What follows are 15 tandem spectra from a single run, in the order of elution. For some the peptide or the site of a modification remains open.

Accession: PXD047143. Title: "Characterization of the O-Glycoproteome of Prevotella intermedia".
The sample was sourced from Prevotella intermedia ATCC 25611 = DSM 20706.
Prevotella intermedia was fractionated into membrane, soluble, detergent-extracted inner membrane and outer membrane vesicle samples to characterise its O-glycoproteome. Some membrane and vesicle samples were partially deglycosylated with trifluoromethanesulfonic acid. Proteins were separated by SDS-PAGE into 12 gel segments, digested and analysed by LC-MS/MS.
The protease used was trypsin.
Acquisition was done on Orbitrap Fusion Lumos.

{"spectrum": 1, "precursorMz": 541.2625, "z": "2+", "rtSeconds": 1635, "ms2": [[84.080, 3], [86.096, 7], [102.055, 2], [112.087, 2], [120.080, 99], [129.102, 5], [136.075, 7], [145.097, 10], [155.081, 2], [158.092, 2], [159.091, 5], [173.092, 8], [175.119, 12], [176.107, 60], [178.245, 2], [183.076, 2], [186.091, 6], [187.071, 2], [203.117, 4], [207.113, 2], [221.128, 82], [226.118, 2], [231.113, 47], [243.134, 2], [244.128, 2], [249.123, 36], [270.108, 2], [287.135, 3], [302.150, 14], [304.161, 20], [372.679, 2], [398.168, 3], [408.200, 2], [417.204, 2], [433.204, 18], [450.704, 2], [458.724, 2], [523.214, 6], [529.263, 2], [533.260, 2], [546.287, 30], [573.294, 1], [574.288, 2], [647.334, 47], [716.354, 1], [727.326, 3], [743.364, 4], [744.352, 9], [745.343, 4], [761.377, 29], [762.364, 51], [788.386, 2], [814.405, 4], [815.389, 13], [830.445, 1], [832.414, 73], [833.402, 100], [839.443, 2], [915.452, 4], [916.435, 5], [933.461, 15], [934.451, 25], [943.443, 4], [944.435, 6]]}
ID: FTAN(+0.98)TIEER - 85%; alternatively FTANTIEER isolated at M+1 - 15%
The extra dalton could be deamidation or an isotope peak.
Modified residues: deamidation on N4; Mass error: +1.6 ppm; Explained intensity: 71%; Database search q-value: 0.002
Annotation, assuming the first: 86.096 imm L/I, 102.055 imm E, 112.087 imm R-NH3, 120.080 imm F, 145.097 internal TA-CO, 155.081 internal TA-H2O, 158.092 y1-NH3, 173.092 internal TA, 175.119 y1, 187.071 internal AN(+0.98), 221.128 a2, 231.113 b2-H2O, 243.134 internal IE, 249.123 b2, 287.135 y2-NH3, 302.150 b3-H2O, 304.161 y2, 372.679 y6-H2O 2+, 408.200 y7-H2O 2+, 417.204 y7 2+, 433.204 y3, 458.724 y8-H2O 2+, 529.263 y4-NH3, 546.287 y4, 647.334 y5, 744.352 y6-H2O, 745.343 y6-NH3, 762.364 y6, 815.389 y7-H2O, 833.402 y7, 916.435 y8-H2O, 934.451 y8

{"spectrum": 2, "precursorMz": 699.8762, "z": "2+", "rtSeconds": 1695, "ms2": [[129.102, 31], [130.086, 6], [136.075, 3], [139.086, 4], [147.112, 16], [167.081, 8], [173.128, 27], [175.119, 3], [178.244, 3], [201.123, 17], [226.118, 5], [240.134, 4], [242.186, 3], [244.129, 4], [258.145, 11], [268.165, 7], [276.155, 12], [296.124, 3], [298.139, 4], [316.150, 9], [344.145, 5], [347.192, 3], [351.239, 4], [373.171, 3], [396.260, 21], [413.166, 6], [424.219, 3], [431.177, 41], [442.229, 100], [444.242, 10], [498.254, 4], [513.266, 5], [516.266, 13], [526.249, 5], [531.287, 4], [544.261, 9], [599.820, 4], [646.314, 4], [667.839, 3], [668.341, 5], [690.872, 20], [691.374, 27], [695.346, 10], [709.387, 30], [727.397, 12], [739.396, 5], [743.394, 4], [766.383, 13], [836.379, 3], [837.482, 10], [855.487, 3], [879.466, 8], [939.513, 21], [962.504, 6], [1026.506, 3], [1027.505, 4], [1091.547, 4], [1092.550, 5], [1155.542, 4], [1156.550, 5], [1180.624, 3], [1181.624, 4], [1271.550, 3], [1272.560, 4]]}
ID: SLDDIKPVAP(+15.99)AEK - 75%
Annotation: 129.102 y1-H2O, 130.086 y1-NH3, 147.112 y1, 173.128 a2, 201.123 b2, 242.186 internal IK, 258.145 y2-H2O, 268.165 internal PVA, 276.155 y2, 298.139 b3-H2O, 316.150 b3, 344.145 internal LDD, 347.192 y3, 396.260 internal KPVA, 413.166 b4-H2O, 431.177 b4, 442.229 y4-H2O, 513.266 y5-H2O, 516.266 a5, 526.249 b5-H2O, 544.261 b5, 599.820 y11 2+, 690.872 precursor-H2O 2+, 691.374 precursor-H2O 2+ M+1, 709.387 y7-H2O, 727.397 y7, 837.482 y8-H2O, 855.487 y8, 939.513 b9, 1180.624 y11-H2O

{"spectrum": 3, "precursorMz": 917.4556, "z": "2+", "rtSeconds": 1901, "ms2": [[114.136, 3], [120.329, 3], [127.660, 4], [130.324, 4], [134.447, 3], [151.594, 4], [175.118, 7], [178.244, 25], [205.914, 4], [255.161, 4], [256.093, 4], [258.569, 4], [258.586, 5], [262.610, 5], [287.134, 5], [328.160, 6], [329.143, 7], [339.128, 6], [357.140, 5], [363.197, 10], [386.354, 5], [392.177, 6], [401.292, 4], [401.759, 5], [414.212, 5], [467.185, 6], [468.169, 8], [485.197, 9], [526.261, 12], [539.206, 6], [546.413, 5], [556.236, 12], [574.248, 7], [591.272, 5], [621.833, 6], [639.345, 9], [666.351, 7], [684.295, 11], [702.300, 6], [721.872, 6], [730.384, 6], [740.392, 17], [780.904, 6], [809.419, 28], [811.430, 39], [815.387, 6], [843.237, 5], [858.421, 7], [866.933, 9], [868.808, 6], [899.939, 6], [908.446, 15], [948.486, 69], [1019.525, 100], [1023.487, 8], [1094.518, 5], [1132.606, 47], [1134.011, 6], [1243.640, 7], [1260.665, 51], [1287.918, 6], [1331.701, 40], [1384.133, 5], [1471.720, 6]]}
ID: TN(+0.98)GTQAQIAHATLYSTR - 99%
Modified residues: deamidation on N2; Mass error: -2.7 ppm; Explained intensity: 78%; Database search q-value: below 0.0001
Annotation: 175.118 y1, 256.093 b3-H2O, 287.134 internal GTQ, 328.160 internal QAQ, 357.140 b4-H2O, 363.197 y3, 485.197 b5-H2O, 526.261 y4, 556.236 b6-H2O, 574.248 b6, 621.833 y11-H2O 2+, 639.345 y5, 666.351 y12 2+, 684.295 b7-H2O, 702.300 b7, 721.872 y13-NH3 2+, 730.384 y13 2+, 740.392 y6, 780.904 y14 2+, 809.419 y15 2+, 811.430 y7, 815.387 b8, 858.421 y16-NH3 2+, 866.933 y16 2+, 908.446 precursor-H2O 2+, 948.486 y8, 1019.525 y9, 1023.487 b10, 1094.518 b11, 1132.606 y10, 1243.640 y11-NH3, 1260.665 y11, 1331.701 y12, 1471.720 b14

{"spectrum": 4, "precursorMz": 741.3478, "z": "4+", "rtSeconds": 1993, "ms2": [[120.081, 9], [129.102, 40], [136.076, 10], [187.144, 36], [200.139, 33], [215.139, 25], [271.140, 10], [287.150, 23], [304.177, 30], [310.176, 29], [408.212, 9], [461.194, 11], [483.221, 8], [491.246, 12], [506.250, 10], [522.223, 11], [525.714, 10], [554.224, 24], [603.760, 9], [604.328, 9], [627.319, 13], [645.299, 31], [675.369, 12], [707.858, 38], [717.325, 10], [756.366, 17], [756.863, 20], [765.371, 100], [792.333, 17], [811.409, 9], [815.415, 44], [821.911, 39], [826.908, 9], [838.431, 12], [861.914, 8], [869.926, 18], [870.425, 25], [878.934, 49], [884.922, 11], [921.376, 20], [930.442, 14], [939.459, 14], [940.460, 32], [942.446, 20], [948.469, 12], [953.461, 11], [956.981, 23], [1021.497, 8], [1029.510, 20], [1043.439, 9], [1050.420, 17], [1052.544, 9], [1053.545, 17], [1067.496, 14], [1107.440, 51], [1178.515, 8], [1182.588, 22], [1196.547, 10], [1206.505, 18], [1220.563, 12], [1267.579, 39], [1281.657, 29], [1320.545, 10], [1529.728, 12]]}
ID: FRPEDM(+15.99)EEGVNIN(+0.98)GNTIVDHRPDYK - 98%
Modified residues: oxidation on M6 and deamidation on N13; Mass error: +2.0 ppm; Explained intensity: 71%; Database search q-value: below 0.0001
Annotation: 120.081 imm F, 129.102 y1-H2O, 136.076 imm Y, 187.144 internal TI-CO, 215.139 internal TI, 271.140 internal GVN, 287.150 b2-NH3, 304.177 b2, 310.176 y2, 408.212 y6 2+, 461.194 b7 2+, 506.250 y8-H2O 2+, 525.714 b8 2+, 554.224 b9 2+, 603.760 b10 2+, 645.299 b5, 707.858 y12 2+, 717.325 b12 2+, 756.366 y13-H2O 2+, 756.863 y13-NH3 2+, 765.371 y13 2+, 792.333 b6, 815.415 y6, 821.911 y14 2+, 869.926 y15-H2O 2+, 870.425 y15-NH3 2+, 878.934 y15 2+, 921.376 b7, 930.442 y7, 948.469 y17-NH3 2+, 956.981 y17 2+, 1021.497 y18 2+, 1029.510 y8, 1043.439 b9-CH4SO, 1050.420 b8, 1107.440 b9, 1178.515 a10, 1206.505 b10, 1320.545 b11, 1529.728 y13

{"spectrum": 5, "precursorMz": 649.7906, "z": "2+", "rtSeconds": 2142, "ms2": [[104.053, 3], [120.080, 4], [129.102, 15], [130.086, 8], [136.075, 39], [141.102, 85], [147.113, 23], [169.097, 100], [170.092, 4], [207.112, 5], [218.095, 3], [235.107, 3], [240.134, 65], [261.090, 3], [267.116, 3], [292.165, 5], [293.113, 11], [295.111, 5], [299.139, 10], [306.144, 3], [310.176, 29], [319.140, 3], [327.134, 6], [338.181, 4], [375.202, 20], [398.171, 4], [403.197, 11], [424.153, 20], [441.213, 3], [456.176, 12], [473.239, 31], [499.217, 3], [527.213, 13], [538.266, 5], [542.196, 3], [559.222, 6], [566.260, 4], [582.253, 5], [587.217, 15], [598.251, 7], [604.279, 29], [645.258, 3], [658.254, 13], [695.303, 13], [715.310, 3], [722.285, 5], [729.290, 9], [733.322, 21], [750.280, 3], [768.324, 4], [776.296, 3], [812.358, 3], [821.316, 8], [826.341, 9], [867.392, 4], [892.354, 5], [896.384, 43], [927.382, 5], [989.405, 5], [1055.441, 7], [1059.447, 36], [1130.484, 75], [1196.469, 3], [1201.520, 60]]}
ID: PAAYYEMYYK - 99%
Modified residues: none; Mass error: -1.7 ppm; Explained intensity: 88%; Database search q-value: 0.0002; Termini: one end was not made by the enzyme
Annotation: 104.053 imm M, 129.102 y1-H2O, 130.086 y1-NH3, 136.075 imm Y, 141.102 a2, 147.113 y1, 169.097 b2, 207.112 internal AY-CO, 235.107 internal AY, 240.134 b3, 261.090 internal EM, 267.116 internal MY-CO, 292.165 y2-H2O, 293.113 internal YE, 295.111 internal MY, 299.139 internal YY-CO, 306.144 internal AAY, 310.176 y2, 327.134 internal YY, 375.202 a4, 398.171 internal AYY, 403.197 b4, 424.153 internal YEM, 456.176 internal YYE, 473.239 y3, 527.213 internal AYYE, 538.266 a5, 566.260 b5, 587.217 internal YYEM, 604.279 y4, 695.303 b6, 715.310 y5-H2O, 733.322 y5, 826.341 b7, 896.384 y6, 989.405 b8, 1059.447 y7, 1130.484 y8, 1201.520 y9

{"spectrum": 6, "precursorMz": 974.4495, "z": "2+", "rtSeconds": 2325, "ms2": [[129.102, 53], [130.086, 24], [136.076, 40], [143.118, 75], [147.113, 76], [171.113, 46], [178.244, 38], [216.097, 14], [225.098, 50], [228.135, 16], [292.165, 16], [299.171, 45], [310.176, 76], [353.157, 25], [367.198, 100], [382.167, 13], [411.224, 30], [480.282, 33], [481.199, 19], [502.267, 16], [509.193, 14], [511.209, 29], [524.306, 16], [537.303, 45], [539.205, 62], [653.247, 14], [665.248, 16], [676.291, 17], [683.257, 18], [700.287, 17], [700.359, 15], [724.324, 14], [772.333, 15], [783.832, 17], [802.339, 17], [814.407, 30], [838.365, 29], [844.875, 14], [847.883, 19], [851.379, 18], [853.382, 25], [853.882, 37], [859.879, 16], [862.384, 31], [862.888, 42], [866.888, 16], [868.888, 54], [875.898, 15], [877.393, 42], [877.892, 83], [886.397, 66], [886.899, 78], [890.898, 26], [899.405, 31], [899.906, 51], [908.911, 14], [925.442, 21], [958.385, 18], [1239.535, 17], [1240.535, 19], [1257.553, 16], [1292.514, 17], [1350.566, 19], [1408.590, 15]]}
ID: AVQSESGFQTTYTLTYK and an aluminium ion in place of three protons (+23.958 Da), position not fixed by the fragments - 90%
Annotation: 129.102 y1-H2O, 130.086 y1-NH3, 136.076 imm Y, 143.118 a2, 147.113 y1, 171.113 b2, 292.165 y2-H2O, 299.171 b3, 310.176 y2, 411.224 y3, 511.209 a5, 524.306 y4, 539.205 b5, 665.248 b7-H2O, 683.257 b7, 958.385 b9

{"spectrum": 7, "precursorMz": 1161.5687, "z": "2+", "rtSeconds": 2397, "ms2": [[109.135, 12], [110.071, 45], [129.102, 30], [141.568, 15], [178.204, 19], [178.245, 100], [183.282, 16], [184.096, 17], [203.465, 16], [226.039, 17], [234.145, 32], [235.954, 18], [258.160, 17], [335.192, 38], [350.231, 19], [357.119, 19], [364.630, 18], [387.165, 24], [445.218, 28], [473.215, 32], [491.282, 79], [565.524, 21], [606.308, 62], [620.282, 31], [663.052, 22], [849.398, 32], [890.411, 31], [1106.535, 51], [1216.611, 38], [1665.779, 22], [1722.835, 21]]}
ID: TYAHFNGVNLVSVANEN(+0.98)GVTSK - 90%
Modified residues: deamidation on N17; Mass error: -2.6 ppm; Explained intensity: 56%; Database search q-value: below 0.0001; Organism: Prevotella intermedia
Annotation: 110.071 imm H, 129.102 y1-H2O, 234.145 y2, 335.192 y3, 445.218 a4, 473.215 b4, 491.282 y5, 606.308 y6, 620.282 b5, 849.398 y8, 890.411 b8, 1106.535 y11, 1216.611 b11

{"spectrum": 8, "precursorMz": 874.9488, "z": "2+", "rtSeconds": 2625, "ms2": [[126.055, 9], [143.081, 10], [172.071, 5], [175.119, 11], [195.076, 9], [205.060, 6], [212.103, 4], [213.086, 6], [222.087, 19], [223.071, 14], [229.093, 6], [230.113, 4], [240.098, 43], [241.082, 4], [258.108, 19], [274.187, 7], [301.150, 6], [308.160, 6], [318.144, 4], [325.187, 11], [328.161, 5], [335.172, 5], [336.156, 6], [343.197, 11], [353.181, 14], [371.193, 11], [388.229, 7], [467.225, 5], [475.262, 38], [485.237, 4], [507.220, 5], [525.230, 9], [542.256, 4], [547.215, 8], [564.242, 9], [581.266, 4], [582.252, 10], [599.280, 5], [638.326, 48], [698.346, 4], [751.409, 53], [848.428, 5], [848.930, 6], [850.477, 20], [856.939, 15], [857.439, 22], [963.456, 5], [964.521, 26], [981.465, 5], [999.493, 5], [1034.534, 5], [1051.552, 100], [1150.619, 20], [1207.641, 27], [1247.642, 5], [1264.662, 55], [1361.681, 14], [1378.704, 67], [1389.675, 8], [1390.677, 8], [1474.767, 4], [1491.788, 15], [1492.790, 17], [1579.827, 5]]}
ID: (+42.01)-QSINGGVSNVLYSNVR - 70%
Annotation: 143.081 a1, 172.071 internal NG, 175.119 y1, 229.093 internal NGG, 230.113 a2, 240.098 b2-H2O, 241.082 b2-NH3, 258.108 b2, 274.187 y2, 301.150 internal VSN, 328.161 internal NGGV, 343.197 a3, 353.181 b3-H2O, 371.193 b3, 388.229 y3, 467.225 b4-H2O, 475.262 y4, 485.237 b4, 525.230 b5-NH3, 542.256 b5, 581.266 b6-H2O, 582.252 b6-NH3, 599.280 b6, 638.326 y5, 698.346 b7, 751.409 y6, 850.477 y7, 964.521 y8, 981.465 b10-NH3, 1034.534 y9-NH3, 1051.552 y9, 1150.619 y10, 1207.641 y11, 1247.642 y12-NH3, 1264.662 y12, 1378.704 y13, 1474.767 y14-NH3, 1491.788 y14, 1492.790 y14 M+1

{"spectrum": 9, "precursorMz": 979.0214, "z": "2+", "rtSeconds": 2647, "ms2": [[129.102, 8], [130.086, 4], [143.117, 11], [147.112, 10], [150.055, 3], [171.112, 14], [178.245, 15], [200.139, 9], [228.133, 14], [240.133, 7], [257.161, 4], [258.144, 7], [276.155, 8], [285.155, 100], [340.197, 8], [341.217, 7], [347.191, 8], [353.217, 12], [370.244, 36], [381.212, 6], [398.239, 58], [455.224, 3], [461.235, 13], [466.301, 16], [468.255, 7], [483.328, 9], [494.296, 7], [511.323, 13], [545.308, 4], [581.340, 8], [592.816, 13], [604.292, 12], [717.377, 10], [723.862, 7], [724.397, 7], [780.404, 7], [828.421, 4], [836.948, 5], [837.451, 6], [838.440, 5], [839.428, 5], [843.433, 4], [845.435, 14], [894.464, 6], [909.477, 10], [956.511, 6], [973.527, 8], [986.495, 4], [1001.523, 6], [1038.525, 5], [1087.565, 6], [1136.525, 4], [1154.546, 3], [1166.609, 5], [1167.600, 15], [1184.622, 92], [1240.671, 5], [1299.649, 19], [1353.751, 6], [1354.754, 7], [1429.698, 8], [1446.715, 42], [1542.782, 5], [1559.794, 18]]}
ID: GLNLIFDPNKQLE(+14.02)NAEK - 90%
Modified residues: methylation on E13; Mass error: -1.7 ppm; Explained intensity: 86%; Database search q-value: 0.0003
Annotation: 129.102 y1-H2O, 130.086 y1-NH3, 143.117 a2, 147.112 y1, 171.112 b2, 200.139 internal LN-CO, 228.133 internal LN, 257.161 a3, 258.144 y2-H2O, 276.155 y2, 285.155 b3, 340.197 internal PNK, 341.217 internal LNL, 347.191 y3, 370.244 a4, 381.212 b4-NH3, 398.239 b4, 455.224 internal DPNK, 461.235 y4, 468.255 internal PNKQ, 483.328 a5, 494.296 b5-NH3, 511.323 b5, 581.340 internal PNKQL, 592.816 y10 2+, 604.292 y5, 717.377 y6, 723.862 y12 2+, 724.397 internal PNKQLE(+14.02), 780.404 y13 2+, 836.948 y14 2+, 837.451 y14 2+ M+1, 845.435 y7, 956.511 y8-NH3, 973.527 y8, 1087.565 y9, 1166.609 y10-H2O, 1167.600 y10-NH3, 1184.622 y10, 1240.671 b11, 1299.649 y11, 1353.751 b12, 1354.754 b12 M+1, 1429.698 y12-NH3, 1446.715 y12, 1542.782 y13-NH3, 1559.794 y13

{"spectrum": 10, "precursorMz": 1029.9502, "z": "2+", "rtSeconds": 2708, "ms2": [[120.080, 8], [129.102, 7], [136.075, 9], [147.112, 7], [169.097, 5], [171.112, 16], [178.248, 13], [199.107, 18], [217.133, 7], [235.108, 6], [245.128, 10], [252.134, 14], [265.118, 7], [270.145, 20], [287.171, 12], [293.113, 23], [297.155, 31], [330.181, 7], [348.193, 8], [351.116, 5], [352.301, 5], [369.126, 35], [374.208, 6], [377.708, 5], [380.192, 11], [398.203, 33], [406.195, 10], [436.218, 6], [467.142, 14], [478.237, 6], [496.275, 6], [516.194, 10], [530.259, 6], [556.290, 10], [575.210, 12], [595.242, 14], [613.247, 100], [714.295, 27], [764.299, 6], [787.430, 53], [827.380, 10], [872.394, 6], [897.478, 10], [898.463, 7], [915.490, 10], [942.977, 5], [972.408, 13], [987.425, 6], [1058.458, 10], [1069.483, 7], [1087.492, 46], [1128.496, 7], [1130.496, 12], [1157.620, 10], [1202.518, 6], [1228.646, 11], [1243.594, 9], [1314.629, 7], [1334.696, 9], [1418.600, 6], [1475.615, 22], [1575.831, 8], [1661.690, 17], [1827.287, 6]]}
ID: TPAQWGTDDPYLTPFC(+119.00)K - 90%
Modified residues: cysteinylation on C16; Mass error: -0.2 ppm; Explained intensity: 60%; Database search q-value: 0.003
Annotation: 120.080 imm F, 129.102 y1-H2O, 136.075 imm Y, 147.112 y1, 169.097 internal PA, 171.112 a2, 199.107 b2, 217.133 internal PF-CO, 245.128 internal PF, 252.134 b3-H2O, 270.145 b3, 297.155 internal PAQ, 351.116 y2-H2O, 369.126 y2, 374.208 internal PYL, 380.192 b4-H2O, 398.203 b4, 467.142 internal PFC(+119.00), 516.194 y3, 613.247 y4, 714.295 y5, 827.380 y6, 972.408 b9, 1069.483 y8-H2O, 1087.492 y8, 1202.518 y9, 1418.600 y11, 1475.615 y12, 1661.690 y13

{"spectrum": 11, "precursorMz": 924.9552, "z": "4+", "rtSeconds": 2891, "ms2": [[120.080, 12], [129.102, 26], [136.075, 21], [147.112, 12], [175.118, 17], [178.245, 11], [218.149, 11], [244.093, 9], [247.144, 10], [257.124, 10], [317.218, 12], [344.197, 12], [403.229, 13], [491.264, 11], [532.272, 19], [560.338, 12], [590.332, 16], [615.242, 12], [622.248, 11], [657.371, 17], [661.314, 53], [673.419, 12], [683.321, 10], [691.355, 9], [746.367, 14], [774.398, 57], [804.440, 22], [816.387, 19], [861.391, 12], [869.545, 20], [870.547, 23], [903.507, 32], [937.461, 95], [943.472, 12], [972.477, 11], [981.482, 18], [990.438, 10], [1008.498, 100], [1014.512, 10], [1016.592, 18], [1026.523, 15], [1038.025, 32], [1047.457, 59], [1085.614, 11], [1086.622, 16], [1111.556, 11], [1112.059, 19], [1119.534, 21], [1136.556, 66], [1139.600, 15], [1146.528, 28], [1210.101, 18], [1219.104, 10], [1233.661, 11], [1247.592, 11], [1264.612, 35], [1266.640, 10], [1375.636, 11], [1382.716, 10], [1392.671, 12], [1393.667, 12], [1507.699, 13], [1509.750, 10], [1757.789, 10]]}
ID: LATEYHTPILPVDSEHSAIFQSLVGEDNNEIEK isolated at M+1 - 90%
Modified residues: none; Explained intensity: 29%; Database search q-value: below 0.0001; Organism: Prevotella intermedia
Annotation: 120.080 imm F, 129.102 y1-H2O, 136.075 imm Y, 147.112 y1, 746.367 y6, 816.387 b7, 861.391 y7, 972.477 b18-H2O 2+, 981.482 b18 2+, 990.438 y8, 1026.523 b9, 1038.025 b19 2+, 1047.457 y9, 1111.556 b20 2+, 1112.059 b20 2+ M+1, 1139.600 b10, 1146.528 y10, 1210.101 b22-H2O 2+, 1219.104 b22 2+, 1266.640 b23-H2O 2+

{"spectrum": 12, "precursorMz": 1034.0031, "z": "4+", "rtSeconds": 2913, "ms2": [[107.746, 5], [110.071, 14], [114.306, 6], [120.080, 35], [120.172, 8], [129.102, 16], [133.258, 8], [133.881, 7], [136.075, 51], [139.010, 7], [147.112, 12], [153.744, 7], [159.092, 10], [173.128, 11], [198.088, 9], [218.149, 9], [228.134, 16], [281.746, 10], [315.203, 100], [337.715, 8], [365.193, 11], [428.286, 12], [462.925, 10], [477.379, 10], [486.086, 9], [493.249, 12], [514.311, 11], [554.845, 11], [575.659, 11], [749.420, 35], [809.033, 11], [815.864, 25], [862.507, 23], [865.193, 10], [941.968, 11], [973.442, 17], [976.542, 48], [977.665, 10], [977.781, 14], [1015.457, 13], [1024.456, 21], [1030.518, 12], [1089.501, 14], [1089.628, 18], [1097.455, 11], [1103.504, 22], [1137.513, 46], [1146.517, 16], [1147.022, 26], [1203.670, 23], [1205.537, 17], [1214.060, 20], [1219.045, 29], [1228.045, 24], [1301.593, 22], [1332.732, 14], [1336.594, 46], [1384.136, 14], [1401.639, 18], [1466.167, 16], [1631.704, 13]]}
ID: VQHQDQYTNASSDRW(+15.99)LTSASYFSLQNINLGYTLPAK - 70%
Annotation: 110.071 imm H, 120.080 imm F, 129.102 y1-H2O, 136.075 imm Y, 147.112 y1, 159.092 imm W, 218.149 y2, 228.134 b2, 315.203 y3, 365.193 b3, 428.286 y4, 493.249 b4, 749.420 y7, 815.864 b14 2+, 862.507 y8, 973.442 b16 2+, 976.542 y9, 1015.457 b26 3+, 1089.628 y10, 1097.455 b9-NH3, 1137.513 b20-H2O 2+, 1146.517 b20 2+, 1147.022 b20 2+ M+1, 1203.670 y11, 1219.045 b21-H2O 2+, 1228.045 b21 2+, 1301.593 b22 2+, 1336.594 b23-NH3 2+, 1401.639 b24 2+

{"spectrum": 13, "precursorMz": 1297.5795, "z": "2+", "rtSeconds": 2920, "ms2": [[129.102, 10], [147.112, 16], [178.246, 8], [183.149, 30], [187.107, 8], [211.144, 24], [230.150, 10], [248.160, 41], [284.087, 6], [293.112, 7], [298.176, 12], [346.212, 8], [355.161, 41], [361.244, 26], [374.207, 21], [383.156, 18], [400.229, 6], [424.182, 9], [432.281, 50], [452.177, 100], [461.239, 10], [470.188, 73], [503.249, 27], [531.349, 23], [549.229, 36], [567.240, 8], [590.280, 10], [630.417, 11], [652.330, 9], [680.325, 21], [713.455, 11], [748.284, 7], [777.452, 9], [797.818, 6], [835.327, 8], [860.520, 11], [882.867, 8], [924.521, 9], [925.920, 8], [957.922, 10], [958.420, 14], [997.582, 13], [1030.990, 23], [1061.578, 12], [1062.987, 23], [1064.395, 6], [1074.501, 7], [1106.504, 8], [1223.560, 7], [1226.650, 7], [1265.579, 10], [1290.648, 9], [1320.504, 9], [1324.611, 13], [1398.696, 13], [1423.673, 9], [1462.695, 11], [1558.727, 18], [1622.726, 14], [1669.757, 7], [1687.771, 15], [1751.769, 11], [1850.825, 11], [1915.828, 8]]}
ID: (-18.01)-EGDVSPLYEC(+57.02)GDNDHFM(+15.99)VVALTK - 75%
Annotation: 129.102 y1-H2O, 147.112 y1, 183.149 internal PL-CO, 187.107 internal VS, 211.144 internal PL, 230.150 y2-H2O, 248.160 y2, 284.087 b3, 293.112 internal YE, 298.176 internal SPL, 355.161 a4, 361.244 y3, 374.207 internal PLY, 383.156 b4, 432.281 y4, 452.177 b5-H2O, 461.239 internal SPLY, 470.188 b5, 503.249 internal PLYE, 531.349 y5, 549.229 b6-H2O, 567.240 b6, 630.417 y6, 652.330 a7, 680.325 b7, 713.455 y7-CH4SO, 777.452 y7, 860.520 y8-CH4SO, 924.521 y8, 925.920 y16-CH4SO 2+, 957.922 y16 2+, 958.420 y16 2+ M+1, 997.582 y9-CH4SO, 1030.990 y18-CH4SO 2+, 1061.578 y9, 1062.987 y18 2+, 1074.501 y19-CH4SO 2+, 1106.504 y19 2+, 1226.650 y11-CH4SO, 1265.579 precursor-CH4SO 2+, 1290.648 y11, 1398.696 y13-CH4SO, 1462.695 y13, 1558.727 y14-CH4SO, 1622.726 y14, 1687.771 y15-CH4SO, 1751.769 y15, 1850.825 y16-CH4SO

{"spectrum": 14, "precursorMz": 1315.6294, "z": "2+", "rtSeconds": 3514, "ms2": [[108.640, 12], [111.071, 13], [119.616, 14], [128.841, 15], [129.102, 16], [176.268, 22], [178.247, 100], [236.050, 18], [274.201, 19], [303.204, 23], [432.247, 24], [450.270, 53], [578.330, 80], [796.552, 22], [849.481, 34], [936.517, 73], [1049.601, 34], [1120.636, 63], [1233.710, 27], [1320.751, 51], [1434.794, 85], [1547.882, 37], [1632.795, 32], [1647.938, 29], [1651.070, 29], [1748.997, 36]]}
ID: GDQMGMC(+57.02)ATMINSLALSSALGAFGVK - 90%
Modified residues: carbamidomethylation on C7; Mass error: +2.7 ppm; Explained intensity: 60%; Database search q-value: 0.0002; Organism: Prevotella intermedia
Annotation: 129.102 y1-H2O, 303.204 y3, 450.270 y4, 578.330 y6, 849.481 y9, 936.517 y10, 1049.601 y11, 1120.636 y12, 1233.710 y13, 1320.751 y14, 1434.794 y15, 1547.882 y16

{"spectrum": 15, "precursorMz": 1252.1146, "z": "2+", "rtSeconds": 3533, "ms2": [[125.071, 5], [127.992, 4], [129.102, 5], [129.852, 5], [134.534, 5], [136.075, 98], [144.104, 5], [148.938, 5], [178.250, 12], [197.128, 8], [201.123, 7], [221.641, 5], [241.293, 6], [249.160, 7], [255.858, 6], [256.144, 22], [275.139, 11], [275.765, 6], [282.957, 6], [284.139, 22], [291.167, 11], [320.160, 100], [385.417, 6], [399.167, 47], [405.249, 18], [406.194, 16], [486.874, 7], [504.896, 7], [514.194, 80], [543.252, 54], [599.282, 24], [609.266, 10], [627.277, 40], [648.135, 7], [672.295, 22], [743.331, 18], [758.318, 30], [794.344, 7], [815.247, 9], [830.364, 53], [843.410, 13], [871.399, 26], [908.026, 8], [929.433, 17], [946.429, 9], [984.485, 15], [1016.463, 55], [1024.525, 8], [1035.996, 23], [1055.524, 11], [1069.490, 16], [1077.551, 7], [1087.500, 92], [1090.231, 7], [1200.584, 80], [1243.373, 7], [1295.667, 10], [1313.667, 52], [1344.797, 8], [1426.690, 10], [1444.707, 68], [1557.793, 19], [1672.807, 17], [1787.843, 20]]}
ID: VGYLPWDDIMLLASVSAEHN(+0.98)GSK - 98%
Modified residues: deamidation on N20; Mass error: +1.8 ppm; Explained intensity: 78%; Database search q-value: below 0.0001
Annotation: 129.102 a2, 136.075 imm Y, 256.144 internal PW-CO, 284.139 internal PW, 291.167 y3, 320.160 b3, 399.167 internal PWD, 406.194 y4, 514.194 internal PWDD, 543.252 y5, 627.277 internal PWDDI, 672.295 y6, 743.331 y7, 758.318 internal PWDDIM, 830.364 y8, 929.433 y9, 946.429 b8, 1016.463 y10, 1035.996 y19 2+, 1069.490 y11-H2O, 1087.500 y11, 1200.584 y12, 1295.667 y13-H2O, 1313.667 y13, 1426.690 y14-H2O, 1444.707 y14, 1557.793 y15, 1672.807 y16, 1787.843 y17